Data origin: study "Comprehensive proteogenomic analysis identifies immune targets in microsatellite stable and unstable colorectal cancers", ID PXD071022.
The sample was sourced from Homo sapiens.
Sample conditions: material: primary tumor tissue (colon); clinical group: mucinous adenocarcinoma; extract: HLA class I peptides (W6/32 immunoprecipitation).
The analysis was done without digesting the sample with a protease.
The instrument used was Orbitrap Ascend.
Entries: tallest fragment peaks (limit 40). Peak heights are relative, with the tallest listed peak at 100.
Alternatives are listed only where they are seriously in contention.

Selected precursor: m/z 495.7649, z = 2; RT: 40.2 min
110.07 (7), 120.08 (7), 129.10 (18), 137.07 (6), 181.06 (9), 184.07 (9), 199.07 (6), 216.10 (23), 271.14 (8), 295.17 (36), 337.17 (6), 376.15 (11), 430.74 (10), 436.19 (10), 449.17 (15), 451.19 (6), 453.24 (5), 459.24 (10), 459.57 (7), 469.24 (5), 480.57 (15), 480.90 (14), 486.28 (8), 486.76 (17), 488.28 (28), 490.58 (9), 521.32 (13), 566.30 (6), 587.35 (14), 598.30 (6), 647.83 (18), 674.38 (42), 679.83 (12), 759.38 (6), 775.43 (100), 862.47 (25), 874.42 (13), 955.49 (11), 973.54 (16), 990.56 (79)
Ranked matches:
1. SQTSVAERL (99%)
Modified residues: none | Calculated mass: 989.5142 Da | Explained intensity: 35% | Source protein: Polycomb group protein ASXL1 (ASXL1, Q8IXJ9) | Species: Homo sapiens | Observed mass: 989.515 Da
Peak annotations:
  199.07 b2-17
  216.10 b2
  486.76 precursor-18^2+
  488.28 y4
  587.35 y5
  674.38 y6
  775.43 y7